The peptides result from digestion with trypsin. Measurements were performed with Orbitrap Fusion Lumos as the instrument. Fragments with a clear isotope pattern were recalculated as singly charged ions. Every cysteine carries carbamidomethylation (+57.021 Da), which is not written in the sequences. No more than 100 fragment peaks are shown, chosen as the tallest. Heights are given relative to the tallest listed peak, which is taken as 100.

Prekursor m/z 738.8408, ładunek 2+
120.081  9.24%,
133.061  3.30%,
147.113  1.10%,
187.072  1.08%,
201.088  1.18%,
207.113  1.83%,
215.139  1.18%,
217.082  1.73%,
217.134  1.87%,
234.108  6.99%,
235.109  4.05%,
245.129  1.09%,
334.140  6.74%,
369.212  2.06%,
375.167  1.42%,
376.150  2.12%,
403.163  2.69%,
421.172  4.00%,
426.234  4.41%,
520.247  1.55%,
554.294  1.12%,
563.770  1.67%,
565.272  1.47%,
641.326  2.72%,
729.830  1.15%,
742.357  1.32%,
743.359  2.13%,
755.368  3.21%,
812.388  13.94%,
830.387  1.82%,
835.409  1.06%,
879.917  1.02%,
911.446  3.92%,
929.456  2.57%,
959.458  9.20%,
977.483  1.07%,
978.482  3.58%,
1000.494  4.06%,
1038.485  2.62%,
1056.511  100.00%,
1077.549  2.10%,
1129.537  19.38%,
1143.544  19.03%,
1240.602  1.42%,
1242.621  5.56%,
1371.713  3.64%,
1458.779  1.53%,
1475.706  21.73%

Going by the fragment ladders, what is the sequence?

Precursor neutral mass is 1475.667 Da (m/z 738.8408, charge state 2+).

From a start of water plus a proton (19.018), the y ions read from the C-terminal end:
y(n) 369.212: +350.194 = a gap (residues unknown)
y(n) 426.234: +57.022 = G
y(n) 554.294: +128.060 = Q
y(n) 641.326: +87.032 = S
y(n) 755.368: +114.042 = N
y(n) 812.388: +57.020 = G
y(n) 959.458: +147.070 = F
y(n) 1056.511: +97.053 = P
y(n) 1143.544: +87.033 = S
MH+ - last y ion: 333.13 = a gap consistent with F + W, or M(+15.99) + W

b-ion series, N-terminus onward, starting at 1.007 (a proton):
b(n) 187.072: +186.065 = a gap consistent with W, or A + D, or E + G
b(n) 334.140: +147.068 = F
b(n) 421.172: +87.032 = S

From these steps alone: [186.065]FSPFGNSQG[350.194].

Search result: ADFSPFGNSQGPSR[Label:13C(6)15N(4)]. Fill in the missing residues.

186.065 Da is AD, whose residues add up to 186.064.
350.194 Da is PSR[Label:13C(6)15N(4)], whose residues add up to 350.194.
The peptide's calculated mass is 1475.667 Da.

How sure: 99%
Ion assignments:
1056.511 y10
1143.544 y11
812.388 y8
120.081 immonium F
959.458 y9
334.140 b3
426.234 y4
235.109 internal FS
421.172 b4
755.368 y7
641.326 y6
403.163 b4-H2O
369.212 y3
217.134 internal PF-CO
207.113 internal FS-CO
520.247 y10-NH3++
729.830 precursor-H2O++
554.294 y5
245.129 internal PF
187.072 b2